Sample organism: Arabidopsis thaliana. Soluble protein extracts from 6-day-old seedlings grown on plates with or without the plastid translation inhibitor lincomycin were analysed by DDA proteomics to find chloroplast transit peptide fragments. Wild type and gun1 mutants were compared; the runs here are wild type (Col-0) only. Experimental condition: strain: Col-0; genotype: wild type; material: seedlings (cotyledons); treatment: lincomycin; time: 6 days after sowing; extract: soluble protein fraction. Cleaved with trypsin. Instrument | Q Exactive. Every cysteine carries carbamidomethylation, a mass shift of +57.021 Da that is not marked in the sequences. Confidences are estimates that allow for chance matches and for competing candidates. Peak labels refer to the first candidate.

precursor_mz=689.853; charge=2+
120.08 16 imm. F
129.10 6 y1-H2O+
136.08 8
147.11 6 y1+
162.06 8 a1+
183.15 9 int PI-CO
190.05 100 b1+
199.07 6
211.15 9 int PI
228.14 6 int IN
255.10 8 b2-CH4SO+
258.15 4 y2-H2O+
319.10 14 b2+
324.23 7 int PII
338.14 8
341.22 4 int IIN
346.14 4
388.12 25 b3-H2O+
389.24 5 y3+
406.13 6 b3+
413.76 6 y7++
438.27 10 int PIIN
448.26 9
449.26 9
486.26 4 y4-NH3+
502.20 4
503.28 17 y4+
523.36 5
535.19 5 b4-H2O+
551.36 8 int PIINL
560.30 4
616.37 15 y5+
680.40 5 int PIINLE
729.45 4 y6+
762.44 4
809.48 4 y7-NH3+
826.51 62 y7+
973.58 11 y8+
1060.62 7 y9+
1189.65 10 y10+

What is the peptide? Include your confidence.
[+42.0106]-M[+15.9949]ESFPIINLEK (confidence 99%)

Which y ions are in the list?
y1, y3, y4, y5, y6, y7, y8, y9 and y10.

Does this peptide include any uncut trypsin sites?
No, none.